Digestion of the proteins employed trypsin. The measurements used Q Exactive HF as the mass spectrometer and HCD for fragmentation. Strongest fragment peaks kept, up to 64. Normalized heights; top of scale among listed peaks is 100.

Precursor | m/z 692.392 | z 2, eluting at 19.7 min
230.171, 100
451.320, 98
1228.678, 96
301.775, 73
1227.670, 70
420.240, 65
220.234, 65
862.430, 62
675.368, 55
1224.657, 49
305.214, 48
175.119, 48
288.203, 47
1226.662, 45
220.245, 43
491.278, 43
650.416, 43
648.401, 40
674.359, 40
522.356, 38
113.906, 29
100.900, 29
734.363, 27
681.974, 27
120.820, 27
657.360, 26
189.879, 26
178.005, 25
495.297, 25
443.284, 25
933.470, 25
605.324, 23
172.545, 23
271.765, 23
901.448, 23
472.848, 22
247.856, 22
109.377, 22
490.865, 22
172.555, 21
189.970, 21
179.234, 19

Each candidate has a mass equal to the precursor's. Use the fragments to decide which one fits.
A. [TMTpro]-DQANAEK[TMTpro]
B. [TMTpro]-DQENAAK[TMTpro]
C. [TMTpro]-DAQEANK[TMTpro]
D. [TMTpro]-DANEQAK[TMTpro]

D
Count of matched b and y ions: 3 for A, 5 for B, 4 for C and 8 for D.

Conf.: very high
Ions assigned: y1 = 451.320, b1 = 420.240, b5 = 862.430, intact tag = 305.214, b2 = 491.278, y3 = 650.416, y2 = 522.356, b4 = 734.363, b3 = 605.324